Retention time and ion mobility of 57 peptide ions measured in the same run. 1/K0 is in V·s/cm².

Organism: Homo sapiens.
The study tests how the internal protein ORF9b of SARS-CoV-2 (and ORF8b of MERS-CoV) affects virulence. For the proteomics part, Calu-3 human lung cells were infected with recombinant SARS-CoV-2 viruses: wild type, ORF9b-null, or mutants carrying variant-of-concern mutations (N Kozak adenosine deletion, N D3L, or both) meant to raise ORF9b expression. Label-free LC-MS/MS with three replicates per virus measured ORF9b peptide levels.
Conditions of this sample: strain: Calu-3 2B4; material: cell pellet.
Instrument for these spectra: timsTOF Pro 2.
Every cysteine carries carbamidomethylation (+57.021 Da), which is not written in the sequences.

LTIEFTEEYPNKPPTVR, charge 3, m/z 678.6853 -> 1/K0 0.914, RT 37.7 min
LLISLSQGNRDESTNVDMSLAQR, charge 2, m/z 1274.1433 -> 1/K0 1.358, RT 39.7 min
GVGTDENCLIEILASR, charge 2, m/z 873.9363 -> 1/K0 1.108, RT 47.8 min
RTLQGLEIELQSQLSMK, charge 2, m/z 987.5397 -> 1/K0 1.186, RT 42.7 min
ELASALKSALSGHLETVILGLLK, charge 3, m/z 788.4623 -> 1/K0 0.999, RT 55.9 min
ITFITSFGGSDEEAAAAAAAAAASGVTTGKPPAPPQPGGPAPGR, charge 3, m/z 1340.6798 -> 1/K0 1.474, RT 49.0 min
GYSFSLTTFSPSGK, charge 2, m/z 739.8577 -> 1/K0 1.006, RT 41.9 min
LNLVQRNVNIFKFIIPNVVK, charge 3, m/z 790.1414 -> 1/K0 1.042, RT 49.7 min
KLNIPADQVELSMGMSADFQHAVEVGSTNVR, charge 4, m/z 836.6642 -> 1/K0 1.072, RT 46.1 min
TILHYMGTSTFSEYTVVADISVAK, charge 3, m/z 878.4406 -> 1/K0 1.102, RT 47.2 min
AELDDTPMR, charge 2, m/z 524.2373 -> 1/K0 0.832, RT 20.7 min
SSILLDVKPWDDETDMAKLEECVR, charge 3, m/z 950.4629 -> 1/K0 1.150, RT 46.4 min
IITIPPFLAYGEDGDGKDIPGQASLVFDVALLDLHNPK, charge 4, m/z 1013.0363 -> 1/K0 1.225, RT 56.1 min
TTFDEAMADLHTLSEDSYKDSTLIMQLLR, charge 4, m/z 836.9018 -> 1/K0 0.980, RT 57.5 min
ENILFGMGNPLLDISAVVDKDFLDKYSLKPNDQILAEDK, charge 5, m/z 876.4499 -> 1/K0 1.020, RT 57.0 min
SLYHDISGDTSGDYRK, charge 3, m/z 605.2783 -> 1/K0 0.867, RT 20.1 min
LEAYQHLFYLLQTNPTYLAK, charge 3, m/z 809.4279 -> 1/K0 1.050, RT 50.0 min
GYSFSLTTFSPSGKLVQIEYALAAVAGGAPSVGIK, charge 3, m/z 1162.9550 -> 1/K0 1.342, RT 56.6 min
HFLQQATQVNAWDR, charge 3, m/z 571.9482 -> 1/K0 0.863, RT 31.8 min
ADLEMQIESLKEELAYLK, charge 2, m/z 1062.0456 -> 1/K0 1.316, RT 51.4 min
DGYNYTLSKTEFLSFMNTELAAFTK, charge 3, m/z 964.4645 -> 1/K0 1.165, RT 55.5 min
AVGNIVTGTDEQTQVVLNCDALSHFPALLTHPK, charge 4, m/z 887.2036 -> 1/K0 1.072, RT 47.8 min
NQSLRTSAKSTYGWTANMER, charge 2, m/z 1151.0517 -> 1/K0 1.241, RT 45.0 min
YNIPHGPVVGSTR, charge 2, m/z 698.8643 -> 1/K0 0.954, RT 24.6 min
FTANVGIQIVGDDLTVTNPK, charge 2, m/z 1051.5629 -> 1/K0 1.207, RT 45.9 min
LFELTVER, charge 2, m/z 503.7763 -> 1/K0 0.845, RT 36.7 min
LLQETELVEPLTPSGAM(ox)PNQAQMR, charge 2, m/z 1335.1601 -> 1/K0 1.356, RT 42.0 min
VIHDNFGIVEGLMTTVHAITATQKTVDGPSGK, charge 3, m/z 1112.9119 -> 1/K0 1.311, RT 50.3 min
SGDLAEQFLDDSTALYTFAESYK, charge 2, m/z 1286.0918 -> 1/K0 1.327, RT 56.5 min
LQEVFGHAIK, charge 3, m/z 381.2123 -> 1/K0 0.726, RT 24.6 min
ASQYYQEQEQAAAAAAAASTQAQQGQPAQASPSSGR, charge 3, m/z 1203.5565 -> 1/K0 1.325, RT 34.9 min
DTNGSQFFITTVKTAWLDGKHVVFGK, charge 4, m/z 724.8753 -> 1/K0 0.982, RT 50.4 min
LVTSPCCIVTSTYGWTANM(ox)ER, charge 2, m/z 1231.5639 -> 1/K0 1.274, RT 43.1 min
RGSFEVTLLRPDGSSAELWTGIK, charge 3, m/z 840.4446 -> 1/K0 1.018, RT 43.9 min
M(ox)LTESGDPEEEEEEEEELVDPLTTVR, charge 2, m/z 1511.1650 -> 1/K0 1.400, RT 46.4 min
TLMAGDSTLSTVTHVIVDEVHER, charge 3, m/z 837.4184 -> 1/K0 1.098, RT 46.3 min
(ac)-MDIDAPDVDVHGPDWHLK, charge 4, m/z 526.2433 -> 1/K0 0.822, RT 39.0 min
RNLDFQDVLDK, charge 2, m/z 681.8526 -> 1/K0 0.949, RT 34.2 min
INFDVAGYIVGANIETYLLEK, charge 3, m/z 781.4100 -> 1/K0 1.040, RT 56.6 min
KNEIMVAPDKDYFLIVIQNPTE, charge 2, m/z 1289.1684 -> 1/K0 1.341, RT 48.6 min
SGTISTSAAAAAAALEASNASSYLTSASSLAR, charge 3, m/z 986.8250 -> 1/K0 1.293, RT 50.7 min
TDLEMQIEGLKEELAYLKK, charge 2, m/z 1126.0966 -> 1/K0 1.344, RT 46.7 min
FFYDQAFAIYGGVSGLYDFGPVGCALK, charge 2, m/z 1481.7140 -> 1/K0 1.477, RT 56.5 min
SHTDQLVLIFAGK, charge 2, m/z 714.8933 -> 1/K0 1.001, RT 39.7 min
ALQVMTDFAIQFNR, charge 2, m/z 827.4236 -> 1/K0 1.084, RT 47.7 min
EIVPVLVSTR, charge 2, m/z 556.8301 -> 1/K0 0.893, RT 37.4 min
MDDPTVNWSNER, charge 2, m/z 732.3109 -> 1/K0 0.971, RT 29.1 min
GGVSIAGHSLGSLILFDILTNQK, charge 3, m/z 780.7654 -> 1/K0 1.071, RT 53.6 min
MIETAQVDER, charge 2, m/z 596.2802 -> 1/K0 0.885, RT 19.3 min
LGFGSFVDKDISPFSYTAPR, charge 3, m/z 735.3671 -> 1/K0 0.917, RT 46.5 min
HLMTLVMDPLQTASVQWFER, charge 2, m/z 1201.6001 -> 1/K0 1.298, RT 52.1 min
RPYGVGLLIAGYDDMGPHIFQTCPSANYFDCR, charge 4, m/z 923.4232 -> 1/K0 1.047, RT 49.7 min
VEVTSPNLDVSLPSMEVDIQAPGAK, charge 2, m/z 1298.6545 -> 1/K0 1.384, RT 48.6 min
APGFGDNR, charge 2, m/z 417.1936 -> 1/K0 0.769, RT 11.8 min
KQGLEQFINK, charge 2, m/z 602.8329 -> 1/K0 0.893, RT 23.0 min
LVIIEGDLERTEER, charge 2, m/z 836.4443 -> 1/K0 1.124, RT 33.1 min
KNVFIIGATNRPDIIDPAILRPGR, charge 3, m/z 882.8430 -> 1/K0 1.056, RT 41.5 min